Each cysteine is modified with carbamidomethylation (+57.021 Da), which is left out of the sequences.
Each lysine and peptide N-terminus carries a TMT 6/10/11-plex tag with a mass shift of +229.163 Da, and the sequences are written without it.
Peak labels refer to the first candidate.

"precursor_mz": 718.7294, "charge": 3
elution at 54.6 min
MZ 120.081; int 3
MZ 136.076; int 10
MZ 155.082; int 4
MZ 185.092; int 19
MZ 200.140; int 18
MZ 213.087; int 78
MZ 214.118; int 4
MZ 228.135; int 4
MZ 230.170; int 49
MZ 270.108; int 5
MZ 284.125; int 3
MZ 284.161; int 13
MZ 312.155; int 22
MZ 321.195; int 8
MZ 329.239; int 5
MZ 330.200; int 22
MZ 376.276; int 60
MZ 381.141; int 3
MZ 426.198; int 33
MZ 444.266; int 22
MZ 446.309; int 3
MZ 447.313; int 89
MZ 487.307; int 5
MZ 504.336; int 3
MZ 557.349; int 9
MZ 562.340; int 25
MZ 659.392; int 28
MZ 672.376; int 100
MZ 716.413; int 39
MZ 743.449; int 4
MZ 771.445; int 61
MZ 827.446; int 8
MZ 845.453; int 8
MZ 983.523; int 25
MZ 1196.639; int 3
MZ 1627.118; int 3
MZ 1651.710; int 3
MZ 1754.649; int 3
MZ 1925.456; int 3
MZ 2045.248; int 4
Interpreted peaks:
376.276  y1 +K
447.313  y2 +A
562.340  y3 +D
659.392  y4 +P
330.200  y4²⁺
716.413  y5 +G
845.453  y6 +E
329.239  b1 +V
444.266  b2 +D
557.349  b3 +I
672.376  b4 +D
771.445  b5 +V
983.523  b7 +PD
1196.639  b9 +VN
321.195  y4-H2O²⁺
827.446  y6-H2O
743.449  a5
155.082  int. GP
185.092  int. PD-CO
200.140  int. NI-CO
213.087  int. PD
214.118  int. VN
228.135  int. NI
270.108  int. GPD
284.125  int. EGP
312.155  int. DVP
426.198  int. PDVN
230.170  tag ion
ID: VDIDVPDVNIEGPDAK 99%
Mods: only the fixed ones
Molecular formula: C89[13C]8H158N20[15N]2O32
Calculated monoisotopic mass: 2153.1622 Da
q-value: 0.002
Residues the ladder does not order: P6-D7, V8-N9

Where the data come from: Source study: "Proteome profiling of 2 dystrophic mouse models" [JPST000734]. Species of origin: Mus musculus. Recorded for this sample: strain: C57BL/6 background; material: tibialis anterior muscle; health: mixed: healthy and Duchenne muscular dystrophy models; time: 16 weeks of age; multiplexed genotypes: wild type, mdx, mdx52 (3 mice each); fraction: IEF fraction 03. Protease used: trypsin. Fragment spectra were generated by HCD and measured on Q Exactive.